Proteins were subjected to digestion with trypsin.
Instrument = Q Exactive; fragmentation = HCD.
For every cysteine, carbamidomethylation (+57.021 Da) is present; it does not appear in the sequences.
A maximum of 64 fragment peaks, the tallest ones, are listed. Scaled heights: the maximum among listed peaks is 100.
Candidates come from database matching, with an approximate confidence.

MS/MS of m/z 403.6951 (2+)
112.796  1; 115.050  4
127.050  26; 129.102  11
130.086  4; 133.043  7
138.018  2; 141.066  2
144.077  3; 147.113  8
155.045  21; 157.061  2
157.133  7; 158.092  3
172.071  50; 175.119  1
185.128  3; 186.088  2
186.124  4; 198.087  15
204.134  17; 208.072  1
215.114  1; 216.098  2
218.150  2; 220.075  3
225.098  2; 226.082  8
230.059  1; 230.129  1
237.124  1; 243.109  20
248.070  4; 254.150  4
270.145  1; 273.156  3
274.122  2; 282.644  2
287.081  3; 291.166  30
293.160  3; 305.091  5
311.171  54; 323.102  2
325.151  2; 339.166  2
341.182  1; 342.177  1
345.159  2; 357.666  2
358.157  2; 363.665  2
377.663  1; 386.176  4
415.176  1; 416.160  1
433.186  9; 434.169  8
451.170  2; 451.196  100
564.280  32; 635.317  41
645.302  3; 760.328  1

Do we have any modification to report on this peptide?
Negative.

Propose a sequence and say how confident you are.
GNAICSGK (prob. 0.99)

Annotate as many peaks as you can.
y1-H2O 129.102, y1-NH3 130.086, imm. C(cam) 133.043, a2 144.077, y1 147.113, b2-NH3 155.045, int(AI-CO) 157.133, int(NA-CO) 158.092, b2 172.071, int(AI) 185.128, int(NA) 186.088, y2-H2O 186.124, y2 204.134, a3 215.114, int(CS-CO) 220.075, b3-H2O 225.098, b3-NH3 226.082, int(CS-H2O) 230.059, b3 243.109, int(CS) 248.070, y3-H2O 273.156, int(IC) 274.122, y5²⁺ 282.644, int(CSG-H2O) 287.081, y3 291.166, int(CSG) 305.091, b4-NH3 339.166, int(AIC) 345.159, y4-H2O 433.186, y4-NH3 434.169, y4 451.196, y5 564.280, y6 635.317

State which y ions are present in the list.
y1, y2, y3, y4, y5 and y6.

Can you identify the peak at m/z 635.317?
Identity of m/z 635.317: y6 - the last 6 residues (AICSGK), charge 1+.